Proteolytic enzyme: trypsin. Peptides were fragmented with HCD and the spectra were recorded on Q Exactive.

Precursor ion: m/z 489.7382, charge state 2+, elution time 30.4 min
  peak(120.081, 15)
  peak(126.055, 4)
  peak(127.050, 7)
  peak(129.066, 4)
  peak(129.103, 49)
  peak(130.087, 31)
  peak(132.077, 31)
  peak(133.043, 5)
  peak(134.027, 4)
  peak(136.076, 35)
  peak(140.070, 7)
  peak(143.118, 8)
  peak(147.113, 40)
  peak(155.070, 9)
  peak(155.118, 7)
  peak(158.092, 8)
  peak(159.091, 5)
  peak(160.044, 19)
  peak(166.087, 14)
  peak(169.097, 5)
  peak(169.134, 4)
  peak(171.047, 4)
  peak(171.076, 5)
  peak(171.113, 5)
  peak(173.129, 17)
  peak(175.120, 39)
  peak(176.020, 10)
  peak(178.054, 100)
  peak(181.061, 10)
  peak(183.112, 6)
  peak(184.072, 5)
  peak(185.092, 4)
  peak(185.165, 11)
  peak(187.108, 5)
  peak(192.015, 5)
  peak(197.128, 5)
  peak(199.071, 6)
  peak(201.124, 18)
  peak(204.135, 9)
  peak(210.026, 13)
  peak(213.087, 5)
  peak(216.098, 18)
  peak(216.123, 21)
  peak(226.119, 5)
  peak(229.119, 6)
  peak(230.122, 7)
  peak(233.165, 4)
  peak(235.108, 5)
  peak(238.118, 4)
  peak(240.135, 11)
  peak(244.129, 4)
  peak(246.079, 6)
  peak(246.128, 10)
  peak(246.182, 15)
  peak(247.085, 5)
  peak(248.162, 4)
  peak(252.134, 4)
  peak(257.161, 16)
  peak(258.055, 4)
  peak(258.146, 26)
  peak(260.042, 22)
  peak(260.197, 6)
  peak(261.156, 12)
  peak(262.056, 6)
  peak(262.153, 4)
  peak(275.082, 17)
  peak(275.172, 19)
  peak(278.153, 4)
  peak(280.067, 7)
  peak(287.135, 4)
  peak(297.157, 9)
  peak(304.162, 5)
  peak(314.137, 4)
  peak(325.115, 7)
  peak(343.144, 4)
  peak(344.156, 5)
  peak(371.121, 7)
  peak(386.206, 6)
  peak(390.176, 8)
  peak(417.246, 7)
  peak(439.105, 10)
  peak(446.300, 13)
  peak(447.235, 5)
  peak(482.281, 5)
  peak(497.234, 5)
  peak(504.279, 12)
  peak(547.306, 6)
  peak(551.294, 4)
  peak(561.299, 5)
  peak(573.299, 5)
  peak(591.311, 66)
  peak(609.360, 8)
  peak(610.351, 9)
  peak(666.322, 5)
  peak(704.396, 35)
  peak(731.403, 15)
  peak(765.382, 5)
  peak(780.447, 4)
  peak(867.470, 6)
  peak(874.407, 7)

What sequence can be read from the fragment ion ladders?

Since the precursor at m/z 489.7382 has charge 2+, its neutral mass is 977.462 Da.

y ladder (C-terminus first), start = water + proton (19.018):
y1 175.120: +156.102 = R
y2 304.162: +129.042 = E
y3 417.246: +113.084 = L/I
y4 504.279: +87.033 = S
y5 591.311: +87.032 = S
y6 704.396: +113.085 = L/I
MH+ minus the last y ion: 274.07 = a gap, perhaps C(+57.02) + N

These steps get as far as [274.07]LSSLER, leaving the gaps open. I and L are not distinguished.

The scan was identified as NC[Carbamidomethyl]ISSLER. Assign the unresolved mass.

NC[Carbamidomethyl] accounts for the 274.07 gap (calc. 274.074).
Peptide mass: 977.460 Da (calculated).

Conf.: 0.99
Peaks accounted for: 175.12: y1, 304.16: y2, 417.25: y3, 504.28: y4, 591.31: y5, 704.40: y6, 275.08: b2, 158.09: y1-NH3, 287.14: y2-NH3, 244.13: y4-NH3²⁺, 573.30: y5-H2O, 258.06: b2-NH3, 247.09: a2, 133.04: Imm-C(cam)